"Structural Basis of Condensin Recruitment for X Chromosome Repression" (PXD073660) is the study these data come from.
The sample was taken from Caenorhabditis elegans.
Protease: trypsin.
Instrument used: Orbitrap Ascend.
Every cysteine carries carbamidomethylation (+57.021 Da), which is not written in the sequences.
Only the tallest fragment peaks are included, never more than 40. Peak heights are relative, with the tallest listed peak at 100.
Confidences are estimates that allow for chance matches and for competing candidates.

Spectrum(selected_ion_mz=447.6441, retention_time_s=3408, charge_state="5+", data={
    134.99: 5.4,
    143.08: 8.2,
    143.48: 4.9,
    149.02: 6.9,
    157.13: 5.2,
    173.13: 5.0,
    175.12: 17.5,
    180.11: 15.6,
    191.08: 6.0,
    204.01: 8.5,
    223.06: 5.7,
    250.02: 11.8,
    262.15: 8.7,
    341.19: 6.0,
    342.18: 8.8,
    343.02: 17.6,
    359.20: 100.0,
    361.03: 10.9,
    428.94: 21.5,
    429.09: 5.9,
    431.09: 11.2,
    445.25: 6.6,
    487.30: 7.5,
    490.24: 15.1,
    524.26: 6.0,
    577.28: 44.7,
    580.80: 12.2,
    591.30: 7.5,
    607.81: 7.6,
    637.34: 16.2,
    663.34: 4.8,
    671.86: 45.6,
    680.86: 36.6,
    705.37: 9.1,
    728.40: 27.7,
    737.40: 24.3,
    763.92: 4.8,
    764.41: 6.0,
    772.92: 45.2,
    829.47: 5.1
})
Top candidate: KVHINGCHTLLSLALSMPSR [very strong, 99%]
Formula: C96H164N30O27S2; Intensity explained: 71%; Protein: Condensin complex subunit dpy-26 (dpy-26, G5EGE9); Measured neutral mass: 2233.184 Da
Annotated peaks: 175.12 y1, 262.15 y2, 359.20 y3, 180.11 y3++, 490.24 y4, 577.28 y5, 524.26 b9++, 580.80 b10++, 637.34 b11++, 680.86 b12++, 737.40 b13++, 772.92 b14++, 829.47 b15++, 341.19 y3-H2O, 342.18 y3-NH3, 671.86 b12-H2O++, 728.40 b13-H2O++, 763.92 b14-H2O++, 764.41 b14-NH3++